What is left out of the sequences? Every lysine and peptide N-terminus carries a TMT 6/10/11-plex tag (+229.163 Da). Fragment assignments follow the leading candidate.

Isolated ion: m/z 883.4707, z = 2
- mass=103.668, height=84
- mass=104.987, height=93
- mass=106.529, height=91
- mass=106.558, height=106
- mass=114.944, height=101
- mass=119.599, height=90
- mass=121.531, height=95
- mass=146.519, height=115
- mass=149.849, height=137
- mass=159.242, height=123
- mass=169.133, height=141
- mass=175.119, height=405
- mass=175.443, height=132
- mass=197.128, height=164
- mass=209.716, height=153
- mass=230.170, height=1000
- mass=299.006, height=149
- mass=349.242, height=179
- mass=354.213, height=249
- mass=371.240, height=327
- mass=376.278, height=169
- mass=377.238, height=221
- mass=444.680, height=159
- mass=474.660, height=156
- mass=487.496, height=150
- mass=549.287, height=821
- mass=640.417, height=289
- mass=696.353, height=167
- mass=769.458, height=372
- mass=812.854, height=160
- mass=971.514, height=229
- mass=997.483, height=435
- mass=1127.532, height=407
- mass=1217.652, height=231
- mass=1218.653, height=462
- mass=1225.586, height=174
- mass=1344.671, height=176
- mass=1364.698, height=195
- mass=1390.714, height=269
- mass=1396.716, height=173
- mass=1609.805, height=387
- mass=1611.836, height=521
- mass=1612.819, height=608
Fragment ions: 175.12 (y1 +R) | 371.24 (y3 +PV) | 640.42 (y6 +VVA) | 769.46 (y7 +E) | 971.51 (y9 +SD) | 1217.65 (y11 +FV) | 377.24 (b1 +F) | 549.29 (b3 +GD) | 696.35 (b4 +F) | 997.48 (b7 +VSD) | 1225.59 (b9 +EV) | 354.21 (y3-NH3) | 349.24 (a1) | 230.17 (cleaved tag)
Matches: {"FGDFVSDEVVAPVR": "firm"}
Mods: only the fixed ones; Molecular formula: C78[13C]4H125N18[15N]O24; Calculated mass: 1764.9249 Da; Explained intensity: 47%; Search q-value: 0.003; Stretches of unproven order: G2-D3, S6-D7, V10-A11, P12-V13

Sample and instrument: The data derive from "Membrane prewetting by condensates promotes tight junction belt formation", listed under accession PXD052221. Biological source: Canis lupus familiaris. Sample details: strain: MDCK-II. enzyme=trypsin. Run on Orbitrap Fusion Lumos.